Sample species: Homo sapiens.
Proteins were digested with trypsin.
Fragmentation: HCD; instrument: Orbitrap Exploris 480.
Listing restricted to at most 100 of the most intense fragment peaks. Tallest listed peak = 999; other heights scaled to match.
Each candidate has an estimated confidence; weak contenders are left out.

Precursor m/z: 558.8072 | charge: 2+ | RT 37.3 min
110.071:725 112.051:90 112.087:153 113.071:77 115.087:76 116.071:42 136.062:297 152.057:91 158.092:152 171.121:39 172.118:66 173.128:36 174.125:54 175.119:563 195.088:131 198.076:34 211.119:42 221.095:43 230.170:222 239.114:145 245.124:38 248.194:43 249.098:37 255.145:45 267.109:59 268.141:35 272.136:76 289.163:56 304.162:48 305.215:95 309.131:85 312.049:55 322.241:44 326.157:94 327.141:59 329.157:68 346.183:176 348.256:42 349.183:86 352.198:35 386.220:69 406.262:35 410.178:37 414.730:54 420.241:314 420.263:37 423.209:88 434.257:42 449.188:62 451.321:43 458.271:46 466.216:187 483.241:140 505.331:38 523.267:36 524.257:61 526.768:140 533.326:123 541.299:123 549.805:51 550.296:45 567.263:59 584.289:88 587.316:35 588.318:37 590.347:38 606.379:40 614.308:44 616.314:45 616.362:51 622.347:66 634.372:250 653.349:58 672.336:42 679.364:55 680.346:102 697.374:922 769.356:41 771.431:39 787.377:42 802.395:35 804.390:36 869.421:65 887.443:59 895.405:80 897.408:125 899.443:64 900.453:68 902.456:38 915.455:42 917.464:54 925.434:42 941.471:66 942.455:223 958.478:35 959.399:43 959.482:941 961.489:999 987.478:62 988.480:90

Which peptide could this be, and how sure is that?
(tmtpro)-DITHGNR
Est. probability: 99%

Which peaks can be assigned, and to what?
110.071 imm H
112.087 imm R-NH3
158.092 y1-NH3
175.119 y1
272.136 y2-NH3
289.163 y2
305.215 tag ion
309.131 int HGN
329.157 y3-NH3
346.183 y3
352.198 int ITH
386.220 b4++
410.178 int THGN
414.730 b5++
420.241 b1
466.216 y4-NH3
483.241 y4
505.331 a2
533.326 b2
549.805 p-H2O++
550.296 p-NH3++
567.263 y5-NH3
584.289 y5
606.379 a3
616.362 b3-H2O
634.372 b3
679.364 y6-H2O
680.346 y6-NH3
697.374 y6
771.431 b4

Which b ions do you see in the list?
b1, b2, b3, b4 and b5.

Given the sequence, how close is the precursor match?
The theoretical value, m/z 558.8077, yields a relative error of -0.9 ppm.

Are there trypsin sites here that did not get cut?
No.